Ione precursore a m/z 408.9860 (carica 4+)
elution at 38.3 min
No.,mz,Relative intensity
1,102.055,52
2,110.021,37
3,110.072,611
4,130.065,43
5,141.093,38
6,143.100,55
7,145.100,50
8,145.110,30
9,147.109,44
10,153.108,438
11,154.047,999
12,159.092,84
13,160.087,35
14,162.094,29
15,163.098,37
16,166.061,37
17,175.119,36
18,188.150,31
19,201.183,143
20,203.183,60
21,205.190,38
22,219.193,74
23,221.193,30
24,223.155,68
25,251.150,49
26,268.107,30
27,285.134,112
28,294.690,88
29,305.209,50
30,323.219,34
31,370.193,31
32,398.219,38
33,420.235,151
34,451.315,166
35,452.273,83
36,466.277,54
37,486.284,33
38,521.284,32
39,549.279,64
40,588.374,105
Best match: (itraq8)-DEVFHIHK(itraq8)
Match probability: 0.95
Explained intensity: 32% | Bond coverage: 4 of 7 | Source protein: Nck-associated protein 1 (NCKAP1, Q9Y2A7) | Neutral mass: 1631.915 Da
Assignments: 102.055 [imm E], 110.072 [imm H], 294.690 [y2^2], 305.209 [cleaved tag], 398.219 [internal-FHI], 420.235 [b1], 451.315 [y1], 521.284 [a2], 549.279 [b2], 588.374 [y2]

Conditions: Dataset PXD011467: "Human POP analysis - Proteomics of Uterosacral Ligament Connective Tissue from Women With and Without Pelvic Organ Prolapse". Sample source (organism): Homo sapiens. Cleaved with trypsin. Data were collected on Q Exactive.